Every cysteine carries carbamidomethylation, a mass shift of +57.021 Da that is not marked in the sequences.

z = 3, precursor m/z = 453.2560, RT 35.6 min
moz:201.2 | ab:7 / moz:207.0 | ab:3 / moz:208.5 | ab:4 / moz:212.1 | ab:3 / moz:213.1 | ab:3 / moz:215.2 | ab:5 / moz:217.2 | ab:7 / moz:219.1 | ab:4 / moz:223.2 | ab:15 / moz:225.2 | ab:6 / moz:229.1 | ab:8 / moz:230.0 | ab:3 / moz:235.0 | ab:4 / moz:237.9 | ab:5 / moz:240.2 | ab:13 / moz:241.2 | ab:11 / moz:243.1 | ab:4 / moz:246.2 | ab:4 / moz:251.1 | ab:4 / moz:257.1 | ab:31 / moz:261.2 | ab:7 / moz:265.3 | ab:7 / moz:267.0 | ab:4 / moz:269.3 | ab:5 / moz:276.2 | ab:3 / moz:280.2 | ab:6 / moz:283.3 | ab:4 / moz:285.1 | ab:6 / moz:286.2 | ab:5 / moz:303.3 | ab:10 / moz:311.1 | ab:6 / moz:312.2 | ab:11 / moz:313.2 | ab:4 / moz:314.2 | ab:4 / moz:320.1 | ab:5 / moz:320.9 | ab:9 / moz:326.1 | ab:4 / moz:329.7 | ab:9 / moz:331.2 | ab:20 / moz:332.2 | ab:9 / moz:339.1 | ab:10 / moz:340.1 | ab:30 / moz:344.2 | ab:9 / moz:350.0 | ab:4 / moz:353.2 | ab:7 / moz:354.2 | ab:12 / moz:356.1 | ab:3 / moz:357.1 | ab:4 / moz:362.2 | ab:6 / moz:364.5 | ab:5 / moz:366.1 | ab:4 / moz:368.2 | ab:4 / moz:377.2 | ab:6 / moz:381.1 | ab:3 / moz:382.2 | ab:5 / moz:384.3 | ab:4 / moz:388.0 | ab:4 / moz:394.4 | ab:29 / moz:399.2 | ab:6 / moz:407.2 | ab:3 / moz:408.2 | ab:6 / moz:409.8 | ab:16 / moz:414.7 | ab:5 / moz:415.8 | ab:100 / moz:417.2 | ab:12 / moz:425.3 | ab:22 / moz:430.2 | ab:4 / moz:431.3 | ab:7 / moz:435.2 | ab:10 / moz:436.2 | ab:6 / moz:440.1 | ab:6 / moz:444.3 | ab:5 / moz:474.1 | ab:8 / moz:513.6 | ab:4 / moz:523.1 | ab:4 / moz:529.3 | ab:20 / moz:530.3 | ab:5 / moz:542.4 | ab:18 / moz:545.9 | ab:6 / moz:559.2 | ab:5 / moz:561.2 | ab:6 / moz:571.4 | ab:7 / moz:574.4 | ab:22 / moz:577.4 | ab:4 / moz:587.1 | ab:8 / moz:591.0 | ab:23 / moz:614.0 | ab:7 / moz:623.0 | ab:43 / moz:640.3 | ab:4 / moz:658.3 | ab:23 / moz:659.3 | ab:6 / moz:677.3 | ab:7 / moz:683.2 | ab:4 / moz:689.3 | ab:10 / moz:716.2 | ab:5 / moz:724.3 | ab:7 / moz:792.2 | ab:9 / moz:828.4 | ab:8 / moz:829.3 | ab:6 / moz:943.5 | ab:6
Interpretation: IPGM[Oxidation]DGIEILKR (confidence 99%)
Modifications: oxidation on M4; Chemical formula: C59H104N16O18S; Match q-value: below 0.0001; Organism: Bacillus subtilis; Observed mass: 1356.746 Da; Residues whose order the peaks leave open: G3-M4, K11-R12
Peaks accounted for:
- y11 2+, 623.0
- y5, 658.3
- y10 2+, 574.4
- y4, 529.3
- a3, 240.2
- y2, 303.3
- y5 2+, 329.7
- y7, 828.4
- b6, 587.1
- y8, 943.5
- y5 isotope, 659.3

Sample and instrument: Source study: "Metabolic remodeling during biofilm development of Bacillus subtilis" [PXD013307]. The origin of the sample is Bacillus subtilis subsp. subtilis NCIB 3610 = ATCC 6051 = DSM 10. Sample conditions: strain: NCIB 3610; material: pellicle biofilm cells; time: 28 h. Enzyme: trypsin. Precursor fragmentation: HCD. The fragment scans are low resolution (about ±0.5 m/z).